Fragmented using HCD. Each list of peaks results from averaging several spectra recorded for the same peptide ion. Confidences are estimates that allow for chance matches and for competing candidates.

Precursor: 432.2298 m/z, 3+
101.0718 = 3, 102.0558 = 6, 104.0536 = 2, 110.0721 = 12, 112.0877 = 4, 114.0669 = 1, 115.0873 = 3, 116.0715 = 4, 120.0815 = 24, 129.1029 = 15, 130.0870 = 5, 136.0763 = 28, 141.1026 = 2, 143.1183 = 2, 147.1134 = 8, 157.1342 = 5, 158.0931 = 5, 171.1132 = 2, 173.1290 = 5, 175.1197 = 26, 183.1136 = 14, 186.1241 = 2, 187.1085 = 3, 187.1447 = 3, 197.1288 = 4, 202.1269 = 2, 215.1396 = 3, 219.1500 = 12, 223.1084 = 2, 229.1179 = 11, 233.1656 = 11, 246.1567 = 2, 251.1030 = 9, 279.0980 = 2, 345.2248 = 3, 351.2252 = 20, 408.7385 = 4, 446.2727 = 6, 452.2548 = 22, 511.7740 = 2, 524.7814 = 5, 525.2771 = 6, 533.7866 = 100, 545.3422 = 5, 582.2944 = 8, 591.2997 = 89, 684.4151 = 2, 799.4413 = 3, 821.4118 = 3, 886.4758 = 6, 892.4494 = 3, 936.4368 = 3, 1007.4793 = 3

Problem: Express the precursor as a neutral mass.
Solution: 1293.668 Da [(m/z − 1.00728) × 3].

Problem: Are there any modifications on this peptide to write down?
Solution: None.

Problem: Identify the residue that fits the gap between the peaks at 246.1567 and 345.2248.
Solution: A difference of 99.0681 is observed; it matches valine (V), residue mass 99.0684.

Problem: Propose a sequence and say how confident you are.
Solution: LDYSDRVTVAR
Match probability: 99%

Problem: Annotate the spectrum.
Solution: y_1 175.12, y_2 246.16, y_3 345.22, y_4 446.27, y_5 545.34, y_6²⁺ 351.23, y_7²⁺ 408.74, y_8²⁺ 452.25, y_9²⁺ 533.79, y_10²⁺ 591.30, b_2 229.12, y_1-NH3 158.09, y_6-NH3 684.42, y_7-NH3 799.44, y_8-NH3 886.48, y_9-H2O²⁺ 524.78, y_10-H2O²⁺ 582.29, int VA-CO 143.12, int VA 171.11, int YS-CO 223.11, int YS 251.10, int DY 279.10, imm. R-NH3 112.09, imm. Y 136.08, y_9-H2O²⁺ iso1 525.28

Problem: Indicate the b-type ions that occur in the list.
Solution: b2.

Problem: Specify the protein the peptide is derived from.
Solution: UDP-N-acetylmuramoyl-L-alanyl-D-glutamate--2,6-diaminopimelate ligase (murE, P22188), residues 479 to 489.

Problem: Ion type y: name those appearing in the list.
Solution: y1, y2, y3, y4, y5, y6, y7, y8, y9 and y10.

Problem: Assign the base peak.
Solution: The peak at m/z 533.7866 is assigned to y_9²⁺, which represents the last 9 residues (YSDRVTVAR), charge 2+.